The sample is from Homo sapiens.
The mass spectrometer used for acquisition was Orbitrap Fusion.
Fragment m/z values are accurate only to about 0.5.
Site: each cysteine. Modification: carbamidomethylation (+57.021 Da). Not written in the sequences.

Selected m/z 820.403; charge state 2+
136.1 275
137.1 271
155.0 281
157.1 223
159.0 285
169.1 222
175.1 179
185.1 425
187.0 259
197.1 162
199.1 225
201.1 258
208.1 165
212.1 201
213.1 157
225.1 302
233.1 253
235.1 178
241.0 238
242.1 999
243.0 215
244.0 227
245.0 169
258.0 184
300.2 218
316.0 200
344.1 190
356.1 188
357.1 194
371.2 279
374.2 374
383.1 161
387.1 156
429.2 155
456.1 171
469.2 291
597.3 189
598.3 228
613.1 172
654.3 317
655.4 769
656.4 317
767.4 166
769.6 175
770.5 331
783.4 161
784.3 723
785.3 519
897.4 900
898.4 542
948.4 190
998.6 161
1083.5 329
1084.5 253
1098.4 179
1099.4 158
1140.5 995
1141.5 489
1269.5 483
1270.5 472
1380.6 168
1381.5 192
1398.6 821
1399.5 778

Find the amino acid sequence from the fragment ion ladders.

With m/z 820.403 and charge 2+, the precursor has a neutral mass of 1638.791 Da.

y ions: C-terminus first, starting mass water plus a proton (19.018):
y 185.1: +166.1 = an unassigned stretch
y 356.1: +171.0 = tentatively G + N, order unknown
y 469.2: +113.1 = L/I
y 598.3: +129.1 = E
y 655.4: +57.1 = G
y 784.3: +128.9 = E
y 897.4: +113.1 = L/I
y 1083.5: +186.1 = W
y 1140.5: +57.0 = G
y 1269.5: +129.0 = E
y 1398.6: +129.1 = E
Subtracting the last y ion from MH+: 241.2 = tentatively K/Q + L/I, order unknown

Reading, N- to C-terminus: [241.2 Da]EEGWLEGEL[171.0 Da][166.1 Da] (unresolved stretches are given as masses). Read L as L or I.

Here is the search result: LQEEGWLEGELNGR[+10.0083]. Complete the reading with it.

- LQ: calculated 241.143, observed 241.2
- NG: calculated 171.064, observed 171.0
- R[+10.0083]: calculated 166.109, observed 166.1
Whole peptide: calculated 1638.788 Da, measured 1638.791.

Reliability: very high
Peak identities: 242.1 y2 or b2; 1140.5 y10; 897.4 y8; 1398.6 y12; 1399.5 y12 13C; 655.4 y6; 784.3 y7; 898.4 y8 13C; 1141.5 y10 13C; 1269.5 y11; 1270.5 y11 13C; 185.1 y1; 1083.5 y9; 656.4 y6 13C; 225.1 b2-NH3 or y2-NH3; 469.2 y4; 159.0 W immonium; 371.2 b3; 1084.5 y9 13C; 598.3 y5; 1381.5 b12-NH3 or y12-NH3; 356.1 y3; 1380.6 b12-H2O or y12-H2O